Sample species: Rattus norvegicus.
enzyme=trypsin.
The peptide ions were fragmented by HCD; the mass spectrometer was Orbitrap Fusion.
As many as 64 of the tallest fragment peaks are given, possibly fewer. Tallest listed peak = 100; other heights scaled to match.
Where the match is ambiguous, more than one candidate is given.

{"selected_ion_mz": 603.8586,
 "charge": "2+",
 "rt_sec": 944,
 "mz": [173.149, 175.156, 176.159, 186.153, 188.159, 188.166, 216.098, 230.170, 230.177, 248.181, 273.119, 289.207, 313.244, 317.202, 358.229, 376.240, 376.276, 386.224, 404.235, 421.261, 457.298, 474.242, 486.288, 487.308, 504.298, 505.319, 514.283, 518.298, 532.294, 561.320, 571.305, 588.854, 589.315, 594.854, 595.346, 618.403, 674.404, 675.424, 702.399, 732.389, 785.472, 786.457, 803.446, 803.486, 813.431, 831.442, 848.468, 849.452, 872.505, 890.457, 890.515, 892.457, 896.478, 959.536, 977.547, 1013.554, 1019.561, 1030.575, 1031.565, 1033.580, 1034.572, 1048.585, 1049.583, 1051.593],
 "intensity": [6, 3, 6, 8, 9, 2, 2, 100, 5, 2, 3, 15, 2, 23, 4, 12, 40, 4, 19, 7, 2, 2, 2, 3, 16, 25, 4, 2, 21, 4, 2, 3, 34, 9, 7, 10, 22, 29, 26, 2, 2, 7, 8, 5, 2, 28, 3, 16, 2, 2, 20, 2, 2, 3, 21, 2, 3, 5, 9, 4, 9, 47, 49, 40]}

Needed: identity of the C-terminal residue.
That is lysine (K).

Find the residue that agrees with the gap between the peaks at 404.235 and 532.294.
A difference of 128.059 is observed; it matches glutamine (Q), residue mass 128.059.

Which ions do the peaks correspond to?
216.10 int(SQ) | 230.17 tag ion | 273.12 int(SQG) | 289.21 a1 | 317.20 b1 | 376.24 a2 | 376.28 y1 | 386.22 b2-H2O | 404.24 b2 | 487.31 y2-H2O | 504.30 a3 | 505.32 y2 | 514.28 b3-H2O | 532.29 b3 | 561.32 a4 | 571.31 b4-H2O | 589.32 b4 | 594.85 precursor-H2O^2 | 595.35 precursor-NH3^2 | 618.40 y3 | 674.40 a5 | 675.42 y4 | 702.40 b5 | 785.47 y5-H2O | 786.46 y5-NH3 | 803.45 a6 | 803.49 y5 | 813.43 b6-H2O | 831.44 b6 | 872.51 y6-H2O | 890.52 y6

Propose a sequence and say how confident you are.
[+229.1629]-SSQGLEK[+229.1629]
Conf.: firm, 99%

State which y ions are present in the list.
y1, y2, y3, y4, y5 and y6.